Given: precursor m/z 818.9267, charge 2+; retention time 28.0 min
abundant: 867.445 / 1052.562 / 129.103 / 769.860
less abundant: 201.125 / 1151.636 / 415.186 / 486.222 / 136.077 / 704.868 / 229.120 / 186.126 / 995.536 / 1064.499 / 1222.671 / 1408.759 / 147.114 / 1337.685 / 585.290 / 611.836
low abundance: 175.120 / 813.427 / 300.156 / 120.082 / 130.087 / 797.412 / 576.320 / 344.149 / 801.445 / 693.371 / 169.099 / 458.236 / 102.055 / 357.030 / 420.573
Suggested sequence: DIADAVGKPYSTLMR
How sure: 99%
Chemical formula: C71H117N19O23S | Calculated mass: 1635.8290 Da | Share of listed intensity explained: 66% | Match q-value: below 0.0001 | Source protein: Uncharacterized protein (C3Y92_17580, A0A4P6HPC5) | Position in protein: 22-36 | Neutral mass: 1635.839 Da
Fragment assignments: {"imm(Y)": 136.077, "y1": 175.120, "int. GK": 186.126, "a2": 201.125, "b2": 229.120, "b3": 300.156, "b4": 415.186, "b5": 486.222, "y10 2+": 576.320, "b6": 585.290, "y11 2+": 611.836, "y13 2+": 704.868, "b9": 867.445, "y8": 995.536, "y9": 1052.562, "y10": 1151.636, "y11": 1222.671, "y12": 1337.685}

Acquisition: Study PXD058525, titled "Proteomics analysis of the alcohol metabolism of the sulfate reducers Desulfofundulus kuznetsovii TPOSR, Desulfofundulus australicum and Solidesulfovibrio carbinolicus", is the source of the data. The sample: material: cells; genotype: wild type; treatment: electron donor: ethanol; dose: 20 mM; medium: sulfate basal medium with cobalt and vitamin B12; time: mid-exponential phase. Protein cleavage by trypsin. Fragmentation was carried out by HCD, with Orbitrap Exploris 480 as the instrument.